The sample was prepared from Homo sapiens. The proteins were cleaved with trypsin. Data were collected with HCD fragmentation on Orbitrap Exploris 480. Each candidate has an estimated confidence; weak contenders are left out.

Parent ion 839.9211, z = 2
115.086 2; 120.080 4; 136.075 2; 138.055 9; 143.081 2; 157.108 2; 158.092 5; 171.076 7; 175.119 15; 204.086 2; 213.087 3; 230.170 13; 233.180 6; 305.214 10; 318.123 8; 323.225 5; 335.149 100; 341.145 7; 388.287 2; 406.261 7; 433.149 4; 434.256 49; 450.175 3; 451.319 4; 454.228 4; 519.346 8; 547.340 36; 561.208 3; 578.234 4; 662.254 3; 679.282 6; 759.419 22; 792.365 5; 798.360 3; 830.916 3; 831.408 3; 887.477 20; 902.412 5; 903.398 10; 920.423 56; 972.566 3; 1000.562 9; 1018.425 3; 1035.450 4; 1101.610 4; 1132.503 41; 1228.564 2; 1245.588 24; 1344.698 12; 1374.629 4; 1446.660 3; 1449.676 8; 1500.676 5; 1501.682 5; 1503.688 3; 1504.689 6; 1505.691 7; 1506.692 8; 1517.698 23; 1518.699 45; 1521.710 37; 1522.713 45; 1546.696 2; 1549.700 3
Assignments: 175.119 (y1) | 335.149 (y2) | 450.175 (y3) | 578.234 (y4) | 679.282 (y5) | 792.365 (y6) | 920.423 (y7) | 1035.450 (y8) | 1132.503 (y9) | 1245.588 (y10) | 434.256 (b1) | 547.340 (b2) | 759.419 (b4) | 887.477 (b5) | 1000.562 (b6) | 1101.610 (b7) | 1344.698 (b9) | 157.108 (y1-H2O) | 158.092 (y1-NH3) | 318.123 (y2-NH3) | 433.149 (y3-NH3) | 561.208 (y4-NH3) | 662.254 (y5-NH3) | 902.412 (y7-H2O) | 903.398 (y7-NH3) | 1018.425 (y8-NH3) | 1228.564 (y10-NH3) | 406.261 (a1) | 519.346 (a2) | 972.566 (a6) | 830.916 (p-H2O 2+) | 831.408 (p-NH3 2+) | 213.087 (int(PD)) | 341.145 (int(PDQ)) | 454.228 (int(LPDQ)) | 305.214 (tag ion)
Proposed sequence: (+304.21)-ELPDQITQDC(+57.02)R [almost certain]
Modifications: a TMTpro tag on the N-terminus and carbamidomethylation on C10 | Elemental formula: C63[13C]7H116N18[15N]2O25S | Theoretical neutral mass: 1677.8317 Da | Precursor mass error: -2.4 ppm | Bonds covered: 10 of 10 | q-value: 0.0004 | Source protein: Stabilin-1 (STAB1, Q9NY15) | Residues: 62-72 | Observed mass: 1677.828 Da | Stretches of unproven order: none